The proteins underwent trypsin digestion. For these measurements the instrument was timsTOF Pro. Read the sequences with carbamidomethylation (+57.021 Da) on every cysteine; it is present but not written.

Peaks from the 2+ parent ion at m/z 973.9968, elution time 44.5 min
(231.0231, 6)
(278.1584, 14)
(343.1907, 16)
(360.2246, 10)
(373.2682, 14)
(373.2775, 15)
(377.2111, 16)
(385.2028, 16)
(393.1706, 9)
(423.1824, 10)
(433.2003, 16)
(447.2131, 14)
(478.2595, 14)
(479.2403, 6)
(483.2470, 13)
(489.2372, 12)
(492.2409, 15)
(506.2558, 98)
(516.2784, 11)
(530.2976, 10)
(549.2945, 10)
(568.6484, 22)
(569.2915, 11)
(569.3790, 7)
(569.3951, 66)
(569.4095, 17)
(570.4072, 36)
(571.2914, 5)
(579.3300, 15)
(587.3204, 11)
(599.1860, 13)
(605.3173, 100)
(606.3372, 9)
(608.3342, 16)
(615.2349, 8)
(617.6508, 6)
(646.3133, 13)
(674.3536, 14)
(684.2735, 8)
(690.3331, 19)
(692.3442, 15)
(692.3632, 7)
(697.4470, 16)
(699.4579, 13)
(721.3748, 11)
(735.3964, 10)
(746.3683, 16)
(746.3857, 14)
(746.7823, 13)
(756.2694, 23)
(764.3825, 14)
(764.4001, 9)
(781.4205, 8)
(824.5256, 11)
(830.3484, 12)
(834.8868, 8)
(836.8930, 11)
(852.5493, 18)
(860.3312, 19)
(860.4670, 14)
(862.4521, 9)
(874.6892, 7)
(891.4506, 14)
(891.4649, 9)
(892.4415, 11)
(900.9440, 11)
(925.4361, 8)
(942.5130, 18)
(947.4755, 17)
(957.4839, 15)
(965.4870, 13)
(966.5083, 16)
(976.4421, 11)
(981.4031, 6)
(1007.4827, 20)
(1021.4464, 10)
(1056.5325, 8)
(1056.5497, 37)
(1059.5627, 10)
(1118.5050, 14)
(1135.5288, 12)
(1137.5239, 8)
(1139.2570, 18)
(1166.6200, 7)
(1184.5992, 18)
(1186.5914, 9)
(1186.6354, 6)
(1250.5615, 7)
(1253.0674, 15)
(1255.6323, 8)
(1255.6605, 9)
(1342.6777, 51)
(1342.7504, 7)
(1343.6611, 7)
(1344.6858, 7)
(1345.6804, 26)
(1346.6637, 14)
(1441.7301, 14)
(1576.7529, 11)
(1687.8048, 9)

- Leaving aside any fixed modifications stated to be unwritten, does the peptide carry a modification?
  No modification to report.

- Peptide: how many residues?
  A total of 17 residues.

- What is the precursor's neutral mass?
  1945.979 Da; that is (m/z − 1.00728) times 2.

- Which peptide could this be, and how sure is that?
  TQLYVSAQDEDQPVLLK
Confidence in the match: high
Also possible: -

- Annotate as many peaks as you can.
  373.2775 → y3
569.3951 → y5
697.4470 → y6
1056.5497 → y9
1184.5992 → y10
1255.6605 → y11
1342.6777 → y12
1441.7301 → y13
721.3748 → y13++
343.1907 → b3
506.2558 → b4
605.3173 → b5
692.3632 → b6
891.4506 → b8
1135.5288 → b10
1250.5615 → b11
1687.8048 → b15
1166.6200 → y10-H2O
489.2372 → b4-NH3
587.3204 → b5-H2O
674.3536 → b6-H2O
746.3683 → b7-NH3
1118.5050 → b10-NH3
478.2595 → a4
965.4870 → p-NH3++

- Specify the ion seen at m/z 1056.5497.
  That's y9 at m/z 1056.5497, in other words the last 9 residues (DEDQPVLLK), charge 1+.

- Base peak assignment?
  Peak m/z 605.3173 -> b5: the first 5 residues (TQLYV), charge 1+.